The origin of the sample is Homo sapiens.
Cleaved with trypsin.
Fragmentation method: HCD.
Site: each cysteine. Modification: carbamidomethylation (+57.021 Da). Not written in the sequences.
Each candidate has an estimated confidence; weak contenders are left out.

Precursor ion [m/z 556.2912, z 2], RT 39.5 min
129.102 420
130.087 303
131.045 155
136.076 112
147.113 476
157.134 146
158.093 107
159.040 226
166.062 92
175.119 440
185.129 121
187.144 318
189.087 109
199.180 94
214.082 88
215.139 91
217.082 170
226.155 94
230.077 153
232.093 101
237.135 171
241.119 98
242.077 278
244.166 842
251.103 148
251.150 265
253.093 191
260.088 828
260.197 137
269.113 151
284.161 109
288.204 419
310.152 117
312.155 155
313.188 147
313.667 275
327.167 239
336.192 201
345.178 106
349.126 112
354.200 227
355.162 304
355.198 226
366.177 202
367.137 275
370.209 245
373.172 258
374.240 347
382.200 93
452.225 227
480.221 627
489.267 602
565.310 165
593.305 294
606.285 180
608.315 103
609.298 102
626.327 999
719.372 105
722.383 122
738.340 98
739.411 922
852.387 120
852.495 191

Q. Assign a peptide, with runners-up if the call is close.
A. [Carbamyl]-DTILHDNLK, 0.99

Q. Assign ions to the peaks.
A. 129.102 [y_1-H2O], 130.087 [y_1-NH3], 131.045 [a_1], 147.113 [y_1], 159.040 [b_1], 187.144 [internal TI-CO], 215.139 [internal TI], 230.077 [internal DN], 232.093 [a_2], 242.077 [b_2-H2O], 251.150 [internal LH], 253.093 [internal HD], 260.088 [b_2], 260.197 [y_2], 313.667 [y_5++], 345.178 [a_3], 355.162 [b_3-H2O], 366.177 [internal LHD], 367.137 [internal HDN], 370.209 [y_6++], 373.172 [b_3], 374.240 [y_3], 480.221 [internal LHDN], 489.267 [y_4], 608.315 [y_5-H2O], 609.298 [y_5-NH3], 626.327 [y_5], 722.383 [y_6-NH3], 738.340 [b_6], 739.411 [y_6], 852.387 [b_7], 852.495 [y_7]

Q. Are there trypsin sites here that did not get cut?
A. No.

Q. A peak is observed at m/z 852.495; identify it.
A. Peak at m/z 852.495, assigned y_7: the last 7 residues (ILHDNLK), charge 1+.

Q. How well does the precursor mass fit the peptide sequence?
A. By calculation the m/z is 556.2907, which means an error of +0.8 ppm.

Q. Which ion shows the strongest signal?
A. At m/z 626.327 the ion is y_5, which denotes the last 5 residues (HDNLK), charge 1+.